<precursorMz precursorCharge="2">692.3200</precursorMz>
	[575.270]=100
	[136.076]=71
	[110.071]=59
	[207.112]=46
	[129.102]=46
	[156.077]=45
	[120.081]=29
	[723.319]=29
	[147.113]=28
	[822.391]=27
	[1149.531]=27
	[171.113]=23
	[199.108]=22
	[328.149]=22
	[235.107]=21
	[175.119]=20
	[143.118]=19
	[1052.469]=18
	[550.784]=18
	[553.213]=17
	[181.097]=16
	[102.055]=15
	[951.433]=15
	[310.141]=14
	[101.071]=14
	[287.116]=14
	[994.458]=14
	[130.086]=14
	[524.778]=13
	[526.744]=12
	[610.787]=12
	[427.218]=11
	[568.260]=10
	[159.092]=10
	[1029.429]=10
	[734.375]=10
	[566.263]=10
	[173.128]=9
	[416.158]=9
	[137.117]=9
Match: YAPTEVGLHEMH, 99%
Intensity explained: 73% | Protein match: Filamin-B (FLNB, O75369) | Location: 1788-1799 | Measured neutral mass: 1382.625 Da | Stretches of unproven order: G7-L8
Peak assignments:
ion	m/z
y1	156.077
y2	287.116
y3	416.158
y4	553.213
y6	723.319
y7	822.391
y8	951.433
y9	1052.469
y9²⁺	526.744
y10	1149.531
y10²⁺	575.270
y11²⁺	610.787
b2	235.107
y10-H2O²⁺	566.263
a2	207.112
internal GL-CO	143.118
internal GL	171.113
internal PT-H2O	181.097
internal PT	199.108
internal PTE-H2O	310.141
internal PTE	328.149
internal PTEV	427.218
imm(E)	102.055
imm(H)	110.071
imm(Y)	136.076

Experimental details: The sample was obtained from Homo sapiens. Recorded for this sample: material: formalin-fixed paraffin-embedded tumor tissue; clinical group: diffuse large B-cell lymphoma; mixed: patient tumor and super-SILAC cell line standard; extract: tryptic peptides, strong anion exchange fractionation. Fragmentation was carried out by HCD.